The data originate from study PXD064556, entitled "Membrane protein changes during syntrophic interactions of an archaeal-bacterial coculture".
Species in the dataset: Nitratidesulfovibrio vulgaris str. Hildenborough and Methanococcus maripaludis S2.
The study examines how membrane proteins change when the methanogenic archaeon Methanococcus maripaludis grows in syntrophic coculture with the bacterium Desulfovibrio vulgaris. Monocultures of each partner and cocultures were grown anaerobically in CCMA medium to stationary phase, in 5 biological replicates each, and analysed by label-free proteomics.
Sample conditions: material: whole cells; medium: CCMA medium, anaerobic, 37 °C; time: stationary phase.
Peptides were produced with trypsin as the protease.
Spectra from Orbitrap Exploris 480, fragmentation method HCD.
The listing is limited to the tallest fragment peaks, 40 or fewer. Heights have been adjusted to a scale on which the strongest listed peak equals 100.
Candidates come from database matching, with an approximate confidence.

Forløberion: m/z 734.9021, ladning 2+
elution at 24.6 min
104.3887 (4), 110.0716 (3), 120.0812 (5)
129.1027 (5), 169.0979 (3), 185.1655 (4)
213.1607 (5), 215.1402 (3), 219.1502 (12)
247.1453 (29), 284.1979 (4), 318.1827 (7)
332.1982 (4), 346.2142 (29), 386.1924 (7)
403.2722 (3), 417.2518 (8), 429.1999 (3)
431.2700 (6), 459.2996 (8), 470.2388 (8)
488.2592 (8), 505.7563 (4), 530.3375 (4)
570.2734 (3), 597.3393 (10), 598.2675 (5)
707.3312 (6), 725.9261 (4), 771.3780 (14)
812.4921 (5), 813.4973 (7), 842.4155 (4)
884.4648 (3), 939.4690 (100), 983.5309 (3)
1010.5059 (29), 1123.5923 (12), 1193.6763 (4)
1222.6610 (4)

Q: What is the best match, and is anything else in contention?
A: FVVIAPAPADQQGR - 99%

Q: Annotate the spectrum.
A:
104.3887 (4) n/a, 110.0716 (3) n/a, 120.0812 (5) Imm-F
129.1027 (5) n/a, 169.0979 (3) internal AP, 185.1655 (4) internal VI-CO
213.1607 (5) internal VI, 215.1402 (3) n/a, 219.1502 (12) a2
247.1453 (29) b2, 284.1979 (4) internal VIA, 318.1827 (7) n/a
332.1982 (4) n/a, 346.2142 (29) b3, 386.1924 (7) y7++
403.2722 (3) n/a, 417.2518 (8) n/a, 429.1999 (3) n/a
431.2700 (6) n/a, 459.2996 (8) b4, 470.2388 (8) y9++
488.2592 (8) y4, 505.7563 (4) y10++, 530.3375 (4) b5
570.2734 (3) n/a, 597.3393 (10) n/a, 598.2675 (5) n/a
707.3312 (6) n/a, 725.9261 (4) n/a, 771.3780 (14) y7
812.4921 (5) n/a, 813.4973 (7) n/a, 842.4155 (4) y8
884.4648 (3) n/a, 939.4690 (100) y9, 983.5309 (3) n/a
1010.5059 (29) y10, 1123.5923 (12) y11, 1193.6763 (4) n/a
1222.6610 (4) y12

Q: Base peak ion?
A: The peak at m/z 939.4690 comes from y9, that is, the last 9 residues (PAPADQQGR), charge 1+.

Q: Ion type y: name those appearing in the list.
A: y4, y7, y8, y9, y10, y11 and y12.

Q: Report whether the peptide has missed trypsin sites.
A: No site was missed.

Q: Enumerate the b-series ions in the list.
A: b2, b3, b4 and b5.